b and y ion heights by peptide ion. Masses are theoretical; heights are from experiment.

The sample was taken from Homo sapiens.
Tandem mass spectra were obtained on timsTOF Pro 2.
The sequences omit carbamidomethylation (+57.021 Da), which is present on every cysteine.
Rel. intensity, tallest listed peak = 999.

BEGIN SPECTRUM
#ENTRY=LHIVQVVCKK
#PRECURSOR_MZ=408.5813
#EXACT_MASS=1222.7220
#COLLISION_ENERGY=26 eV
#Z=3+
mz:251.1503 ab:690 "b_2",
mz:267.6570 ab:959 "y_4++",
mz:275.2078 ab:874 "y_2",
mz:296.1843 ab:717 "b_5++",
mz:317.1913 ab:59 "y_5++",
mz:364.2343 ab:946 "b_3",
mz:435.2384 ab:690 "y_3",
mz:463.3027 ab:999 "b_4",
mz:534.3068 ab:631 "y_4",
mz:555.8262 ab:907 "y_9++",
mz:591.3613 ab:579 "b_5",
mz:633.3752 ab:559 "y_5",
mz:690.4297 ab:368 "b_6",
mz:761.4338 ab:644 "y_6",
mz:860.5023 ab:335 "y_7",
mz:973.5863 ab:335 "y_8"
END SPECTRUM

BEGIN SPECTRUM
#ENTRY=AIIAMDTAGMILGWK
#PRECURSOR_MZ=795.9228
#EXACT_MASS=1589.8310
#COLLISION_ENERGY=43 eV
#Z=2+
mz:298.2125 ab:522 "b_3",
mz:369.2496 ab:549 "b_4",
mz:390.2136 ab:450 "y_3",
mz:500.2901 ab:589 "b_5",
mz:503.2976 ab:748 "y_4",
mz:615.3171 ab:602 "b_6",
mz:616.3817 ab:324 "y_5",
mz:747.4222 ab:867 "y_6",
mz:804.4437 ab:522 "y_7",
mz:844.4233 ab:463 "b_9",
mz:875.4808 ab:576 "y_8",
mz:975.4638 ab:284 "b_10",
mz:976.5284 ab:999 "y_9",
mz:1091.5554 ab:73 "y_10",
mz:1201.6320 ab:318 "b_12",
mz:1222.5958 ab:159 "y_11",
mz:1293.6329 ab:232 "y_12"
END SPECTRUM

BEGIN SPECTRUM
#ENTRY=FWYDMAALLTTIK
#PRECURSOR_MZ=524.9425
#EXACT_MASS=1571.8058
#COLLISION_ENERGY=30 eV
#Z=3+
mz:334.1550 ab:338 "b_2",
mz:361.2445 ab:641 "y_3",
mz:462.2922 ab:544 "y_4",
mz:575.3763 ab:999 "y_5",
mz:612.2453 ab:606 "b_4",
mz:688.4603 ab:840 "y_6",
mz:743.2858 ab:303 "b_5",
mz:759.4975 ab:641 "y_7",
mz:814.3229 ab:689 "b_6",
mz:830.5346 ab:165 "y_8",
mz:885.3600 ab:255 "b_7",
mz:1076.6021 ab:379 "y_10"
END SPECTRUM

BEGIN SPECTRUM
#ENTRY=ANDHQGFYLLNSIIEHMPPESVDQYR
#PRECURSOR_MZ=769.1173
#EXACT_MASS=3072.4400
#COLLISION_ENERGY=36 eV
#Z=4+
mz:338.1823 ab:43 "y_2",
mz:438.1732 ab:473 "b_4",
mz:466.2408 ab:387 "y_3",
mz:467.1961 ab:454 "b_8++",
mz:497.2354 ab:43 "y_8++",
mz:523.7382 ab:511 "b_9++",
mz:545.7618 ab:726 "y_9++",
mz:566.2318 ab:359 "b_5",
mz:580.2802 ab:387 "b_10++",
mz:581.2678 ab:473 "y_4",
mz:637.3016 ab:363 "b_11++",
mz:679.8115 ab:282 "y_11++",
mz:680.3362 ab:182 "y_5",
mz:680.8177 ab:492 "b_12++",
mz:737.3597 ab:272 "b_13++",
mz:744.3328 ab:588 "y_12++",
mz:767.3682 ab:296 "y_6",
mz:770.3217 ab:521 "b_7",
mz:800.8749 ab:516 "y_13++",
mz:857.4169 ab:507 "y_14++",
mz:896.4108 ab:301 "y_7",
mz:900.9329 ab:311 "y_15++",
mz:926.9525 ab:282 "b_16++",
mz:933.3849 ab:999 "b_8",
mz:957.9543 ab:794 "y_16++",
mz:992.4727 ab:478 "b_17++",
mz:993.4636 ab:306 "y_8",
mz:1014.4964 ab:507 "y_17++",
mz:1046.4690 ab:569 "b_9",
mz:1071.0385 ab:430 "y_18++",
mz:1090.5164 ab:794 "y_9",
mz:1159.5531 ab:445 "b_10",
mz:1221.5569 ab:320 "y_10",
mz:1358.6157 ab:139 "y_11",
mz:1360.6281 ab:306 "b_12",
mz:1487.6583 ab:186 "y_12"
END SPECTRUM

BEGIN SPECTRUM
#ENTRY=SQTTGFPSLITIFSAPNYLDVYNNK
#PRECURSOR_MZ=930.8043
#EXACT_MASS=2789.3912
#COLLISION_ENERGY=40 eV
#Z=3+
mz:475.2147 ab:391 "b_5",
mz:538.2620 ab:249 "y_4",
mz:620.3038 ab:350 "y_10++",
mz:622.2831 ab:368 "b_6",
mz:637.3304 ab:336 "y_5",
mz:655.8224 ab:999 "y_11++",
mz:752.3574 ab:359 "y_6",
mz:919.4520 ab:290 "b_9",
mz:1032.5360 ab:212 "b_10",
mz:1085.0649 ab:318 "y_19++",
mz:1239.6005 ab:373 "y_10",
mz:1246.6677 ab:285 "b_12",
mz:1397.6696 ab:198 "y_12"
END SPECTRUM

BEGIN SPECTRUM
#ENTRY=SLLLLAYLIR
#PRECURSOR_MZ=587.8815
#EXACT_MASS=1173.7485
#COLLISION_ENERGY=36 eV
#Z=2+
mz:201.1234 ab:121 "b_2",
mz:314.2074 ab:287 "b_3",
mz:401.2871 ab:145 "y_3",
mz:427.2915 ab:127 "b_4",
mz:540.3755 ab:120 "b_5",
mz:564.3504 ab:178 "y_4",
mz:635.3875 ab:631 "y_5",
mz:748.4716 ab:999 "y_6",
mz:861.5557 ab:395 "y_7",
mz:974.6397 ab:324 "y_8"
END SPECTRUM

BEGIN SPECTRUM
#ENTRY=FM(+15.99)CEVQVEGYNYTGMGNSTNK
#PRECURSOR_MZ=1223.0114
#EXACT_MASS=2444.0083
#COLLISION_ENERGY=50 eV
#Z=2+
mz:362.2034 ab:999 "y_3",
mz:449.2354 ab:544 "y_4",
mz:455.1418 ab:634 "b_3",
mz:584.1843 ab:658 "b_4",
mz:620.2998 ab:284 "y_6",
mz:683.2527 ab:390 "b_5",
mz:808.3618 ab:779 "y_8",
mz:811.3113 ab:430 "b_6",
mz:909.4095 ab:341 "y_9",
mz:1039.4224 ab:317 "b_8",
mz:1096.4438 ab:73 "b_9",
mz:1186.5157 ab:349 "y_11",
mz:1259.5071 ab:430 "b_10",
mz:1373.5500 ab:601 "b_11"
END SPECTRUM

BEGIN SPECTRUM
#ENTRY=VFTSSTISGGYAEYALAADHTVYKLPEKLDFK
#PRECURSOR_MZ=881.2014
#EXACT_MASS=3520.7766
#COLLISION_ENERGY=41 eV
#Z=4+
mz:247.1441 ab:999 "b_2",
mz:294.1812 ab:497 "y_2",
mz:348.1918 ab:348 "b_3",
mz:435.2238 ab:485 "b_4",
mz:495.2870 ab:68 "y_8++",
mz:559.3344 ab:468 "y_9++",
mz:623.3035 ab:428 "b_6",
mz:736.3876 ab:274 "b_7",
mz:809.4536 ab:662 "y_13++",
mz:823.4196 ab:548 "b_8",
mz:866.9670 ab:548 "y_14++",
mz:876.4825 ab:377 "y_7",
mz:880.4411 ab:542 "b_9",
mz:902.4856 ab:245 "y_15++",
mz:937.4625 ab:405 "b_10",
mz:938.0042 ab:337 "y_16++",
mz:989.5666 ab:788 "y_8",
mz:994.5462 ab:360 "y_17++",
mz:1030.0648 ab:468 "y_18++",
mz:1100.5259 ab:285 "b_11",
mz:1111.5964 ab:240 "y_19++",
mz:1171.5630 ab:428 "b_12",
mz:1176.1177 ab:508 "y_20++",
mz:1211.6362 ab:337 "y_21++",
mz:1293.1680 ab:497 "y_22++",
mz:1300.6056 ab:245 "b_13",
mz:1323.6580 ab:285 "b_25++",
mz:1350.1895 ab:480 "y_24++",
mz:1393.7054 ab:474 "y_25++",
mz:1480.8409 ab:491 "y_12"
END SPECTRUM

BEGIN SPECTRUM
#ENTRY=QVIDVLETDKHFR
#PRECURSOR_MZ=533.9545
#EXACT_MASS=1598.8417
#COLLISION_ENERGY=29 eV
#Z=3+
mz:322.1874 ab:999 "y_2",
mz:341.2183 ab:366 "b_3",
mz:459.2463 ab:250 "y_3",
mz:466.7329 ab:291 "y_7++",
mz:523.2749 ab:395 "y_8++",
mz:571.3086 ab:312 "b_10++",
mz:572.8091 ab:370 "y_9++",
mz:587.3412 ab:287 "y_4",
mz:630.3226 ab:554 "y_10++",
mz:668.3978 ab:254 "b_6",
mz:686.8646 ab:454 "y_11++",
mz:702.3682 ab:512 "y_5",
mz:736.3988 ab:312 "y_12++",
mz:803.4159 ab:420 "y_6",
mz:932.4584 ab:287 "y_7",
mz:1045.5425 ab:483 "y_8",
mz:1144.6110 ab:129 "y_9",
mz:1259.6378 ab:137 "y_10"
END SPECTRUM

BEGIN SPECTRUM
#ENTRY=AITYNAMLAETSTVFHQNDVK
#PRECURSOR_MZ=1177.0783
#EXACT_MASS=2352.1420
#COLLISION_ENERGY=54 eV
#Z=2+
mz:603.3097 ab:999 "y_5",
mz:634.3195 ab:797 "b_6",
mz:740.3686 ab:449 "y_6",
mz:765.3600 ab:685 "b_7",
mz:878.4440 ab:606 "b_8",
mz:887.4370 ab:550 "y_7",
mz:949.4811 ab:539 "b_9",
mz:986.5054 ab:460 "y_8",
mz:1087.5531 ab:471 "y_9",
mz:1179.5714 ab:719 "b_11",
mz:1275.6328 ab:775 "y_11",
mz:1404.6754 ab:640 "y_12",
mz:1588.7965 ab:404 "y_14"
END SPECTRUM